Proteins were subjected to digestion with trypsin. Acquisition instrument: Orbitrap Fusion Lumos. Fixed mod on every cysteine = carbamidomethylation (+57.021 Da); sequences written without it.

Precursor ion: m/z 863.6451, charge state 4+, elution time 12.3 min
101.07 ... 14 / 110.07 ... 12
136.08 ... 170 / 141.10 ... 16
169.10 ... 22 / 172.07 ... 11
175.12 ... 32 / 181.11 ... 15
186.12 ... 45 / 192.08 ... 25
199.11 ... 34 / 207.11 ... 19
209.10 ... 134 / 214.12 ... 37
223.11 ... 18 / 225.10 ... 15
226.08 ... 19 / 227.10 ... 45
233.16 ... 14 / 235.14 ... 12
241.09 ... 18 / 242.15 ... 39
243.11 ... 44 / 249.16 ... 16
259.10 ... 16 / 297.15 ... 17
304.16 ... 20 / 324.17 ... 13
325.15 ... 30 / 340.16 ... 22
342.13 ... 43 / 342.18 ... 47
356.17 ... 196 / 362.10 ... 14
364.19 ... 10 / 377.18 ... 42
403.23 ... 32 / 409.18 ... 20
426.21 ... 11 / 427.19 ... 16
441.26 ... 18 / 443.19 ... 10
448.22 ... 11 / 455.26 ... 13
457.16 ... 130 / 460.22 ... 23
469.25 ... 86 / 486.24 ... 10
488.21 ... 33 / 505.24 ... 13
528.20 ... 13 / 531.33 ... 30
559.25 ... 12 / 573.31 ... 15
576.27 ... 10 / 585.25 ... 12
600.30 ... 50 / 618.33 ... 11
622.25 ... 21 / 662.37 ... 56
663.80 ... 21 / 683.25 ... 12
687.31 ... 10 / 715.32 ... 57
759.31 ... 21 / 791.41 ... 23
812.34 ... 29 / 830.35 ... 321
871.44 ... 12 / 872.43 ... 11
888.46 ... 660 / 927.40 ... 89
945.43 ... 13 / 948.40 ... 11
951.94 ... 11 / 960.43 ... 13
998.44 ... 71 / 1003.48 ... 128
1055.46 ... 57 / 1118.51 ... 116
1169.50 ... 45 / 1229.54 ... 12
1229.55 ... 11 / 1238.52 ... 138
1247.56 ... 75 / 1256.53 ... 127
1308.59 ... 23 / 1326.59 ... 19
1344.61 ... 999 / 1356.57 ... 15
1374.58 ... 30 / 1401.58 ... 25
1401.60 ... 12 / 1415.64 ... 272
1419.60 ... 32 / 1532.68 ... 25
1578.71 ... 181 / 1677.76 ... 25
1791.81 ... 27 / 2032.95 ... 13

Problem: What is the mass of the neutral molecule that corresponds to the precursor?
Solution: In daltons, 3450.551, from (m/z − 1.00728) × 4.

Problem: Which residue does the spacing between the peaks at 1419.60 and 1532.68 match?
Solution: The separation is 113.08, consistent with leucine or isoleucine (L/I) at residue mass 113.08.

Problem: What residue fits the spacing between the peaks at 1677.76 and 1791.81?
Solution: The distance between the peaks is 114.05, which fits the residue mass of asparagine (N), 114.04.

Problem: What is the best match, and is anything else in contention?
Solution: AHFIMDDPAGNSYLQNVYAPEDDPEMKVER
Estimated probability: 99%

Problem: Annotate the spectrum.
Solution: 1344.61 [y11]; 888.46 [y7]; 830.35 [b7]; 1415.64 [y12]; 356.17 [b3]; 1578.71 [y13]; 136.08 [imm. Y]; 1238.52 [b12-H2O]; 209.10 [b2]; 457.16 [internal PEDD]; 1003.48 [y8]; 1256.53 [b12]; 1118.51 [y9]; 927.40 [b8]; 469.25 [b4]; 1247.56 [y10]; 998.44 [b9]; 715.32 [b6]; 1055.46 [b10]; 662.37 [y5]; 600.30 [b5]; 342.18 [internal QNV]; 227.10 [internal PE]; 186.12 [internal NV-CO]; 1169.50 [b11]; 243.11 [internal QN]; 342.13 [internal PED]; 242.15 [internal LQ]; 214.12 [internal NV]; 199.11 [internal PE-CO]; 175.12 [y1]; 403.23 [y3]; 1419.60 [b13]; 531.33 [y4]; 812.34 [b7-H2O]; 1791.81 [y15]; 1532.68 [b14]; 1677.76 [y14]; 791.41 [y6]; 169.10 [internal PA]; 340.16 [internal PAGN]; 663.80 [y11-H2O^2+]; 304.16 [y2]; 1326.59 [y11-H2O]; 241.09 [internal GNS-H2O]; 441.26 [a4]; 141.10 [internal PA-CO]; 427.19 [internal PAGNS]; 259.10 [internal GNS]; 181.11 [a2]; 101.07 [imm. Q]; 362.10 [internal MDD]; 455.26 [internal LQNV]; 2032.95 [y17]; 960.43 [y16^2+]; 505.24 [internal QNVY]; 1401.60 [b13-H2O]; 683.25 [internal PEDDPE]; 110.07 [imm. H]; 1229.55 [y10-H2O]; 172.07 [internal GN]; 486.24 [internal PEMK]; 364.19 [internal SYL]

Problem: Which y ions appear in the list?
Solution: y1, y2, y3, y4, y5, y6, y7, y8, y9, y10, y11, y12, y13, y14, y15, y16 and y17.

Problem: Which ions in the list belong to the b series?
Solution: b2, b3, b4, b5, b6, b7, b8, b9, b10, b11, b12, b13 and b14.

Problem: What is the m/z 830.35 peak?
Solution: The peak at m/z 830.35 comes from b7, that is, the first 7 residues (AHFIMDD), charge 1+.